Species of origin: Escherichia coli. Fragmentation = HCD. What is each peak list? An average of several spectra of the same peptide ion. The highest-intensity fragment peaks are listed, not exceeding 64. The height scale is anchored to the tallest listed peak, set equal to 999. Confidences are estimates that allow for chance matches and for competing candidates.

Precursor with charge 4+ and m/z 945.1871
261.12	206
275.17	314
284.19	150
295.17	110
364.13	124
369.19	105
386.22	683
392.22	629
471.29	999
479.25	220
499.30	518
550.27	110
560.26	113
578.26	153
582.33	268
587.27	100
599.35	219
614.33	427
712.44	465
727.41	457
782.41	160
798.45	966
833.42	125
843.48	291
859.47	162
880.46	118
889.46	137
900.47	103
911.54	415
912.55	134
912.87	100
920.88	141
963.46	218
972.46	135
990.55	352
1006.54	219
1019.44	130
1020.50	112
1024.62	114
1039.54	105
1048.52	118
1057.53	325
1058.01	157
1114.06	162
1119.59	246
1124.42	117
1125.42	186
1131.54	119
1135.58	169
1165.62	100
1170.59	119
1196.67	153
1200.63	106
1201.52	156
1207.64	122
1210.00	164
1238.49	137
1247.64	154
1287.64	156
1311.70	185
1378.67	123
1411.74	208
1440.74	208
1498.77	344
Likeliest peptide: YSMPVPMM[Oxidation]N[Deamidated]IIN[Deamidated]GGEHADNNVDIQEFMIQPVGAK - low or YSMPVPM[Oxidation]MN[Deamidated]IIN[Deamidated]GGEHADNNVDIQEFMIQPVGAK - very low
These differ only in where the modification sits.
Annotation (best match):
261.12	206 = unassigned
275.17	314 = y3
284.19	150 = unassigned
295.17	110 = unassigned
364.13	124 = b3-H2O
369.19	105 = unassigned
386.22	683 = unassigned
392.22	629 = unassigned
471.29	999 = y5
479.25	220 = unassigned
499.30	518 = unassigned
550.27	110 = a5
560.26	113 = b5-H2O
578.26	153 = b5
582.33	268 = y6-NH3
587.27	100 = unassigned
599.35	219 = y6
614.33	427 = unassigned
712.44	465 = y7
727.41	457 = unassigned
782.41	160 = unassigned
798.45	966 = unassigned
833.42	125 = unassigned
843.48	291 = y8
859.47	162 = unassigned
880.46	118 = unassigned
889.46	137 = unassigned
900.47	103 = unassigned
911.54	415 = unassigned
912.55	134 = unassigned
912.87	100 = unassigned
920.88	141 = unassigned
963.46	218 = unassigned
972.46	135 = unassigned
990.55	352 = y9
1006.54	219 = unassigned
1019.44	130 = unassigned
1020.50	112 = unassigned
1024.62	114 = unassigned
1039.54	105 = unassigned
1048.52	118 = unassigned
1057.53	325 = unassigned
1058.01	157 = unassigned
1114.06	162 = unassigned
1119.59	246 = y10
1124.42	117 = unassigned
1125.42	186 = unassigned
1131.54	119 = unassigned
1135.58	169 = unassigned
1165.62	100 = unassigned
1170.59	119 = unassigned
1196.67	153 = unassigned
1200.63	106 = unassigned
1201.52	156 = unassigned
1207.64	122 = unassigned
1210.00	164 = unassigned
1238.49	137 = unassigned
1247.64	154 = y11
1287.64	156 = unassigned
1311.70	185 = unassigned
1378.67	123 = unassigned
1411.74	208 = unassigned
1440.74	208 = unassigned
1498.77	344 = unassigned